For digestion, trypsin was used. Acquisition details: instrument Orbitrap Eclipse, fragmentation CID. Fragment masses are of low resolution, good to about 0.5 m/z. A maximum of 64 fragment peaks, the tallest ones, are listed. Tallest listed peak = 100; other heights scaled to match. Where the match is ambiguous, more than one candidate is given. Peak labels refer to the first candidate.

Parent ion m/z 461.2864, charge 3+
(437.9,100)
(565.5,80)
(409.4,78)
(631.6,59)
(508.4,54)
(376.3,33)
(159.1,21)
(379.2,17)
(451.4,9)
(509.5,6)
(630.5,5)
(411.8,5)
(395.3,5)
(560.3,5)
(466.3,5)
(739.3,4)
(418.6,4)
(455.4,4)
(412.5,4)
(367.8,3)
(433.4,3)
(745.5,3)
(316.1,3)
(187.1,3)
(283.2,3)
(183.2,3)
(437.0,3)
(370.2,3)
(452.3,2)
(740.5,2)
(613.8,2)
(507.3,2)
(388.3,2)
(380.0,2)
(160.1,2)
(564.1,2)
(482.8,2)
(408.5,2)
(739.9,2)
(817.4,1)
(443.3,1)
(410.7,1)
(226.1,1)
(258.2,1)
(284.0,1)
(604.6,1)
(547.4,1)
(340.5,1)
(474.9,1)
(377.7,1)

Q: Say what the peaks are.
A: y1 (451.4), y2 (508.4), y3 (565.5), y5²⁺ (411.8), b3 (560.3), b4 (631.6), b5²⁺ (409.4), b6²⁺ (437.9), b7²⁺ (466.3), y1-H2O (433.4), b1 or y4²⁺ (376.3), imm(W) (159.1), y1 13C (452.3), y2 13C (509.5)

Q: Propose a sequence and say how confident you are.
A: [+304.2071]-ALAAWGGK[+304.2071] [0.99]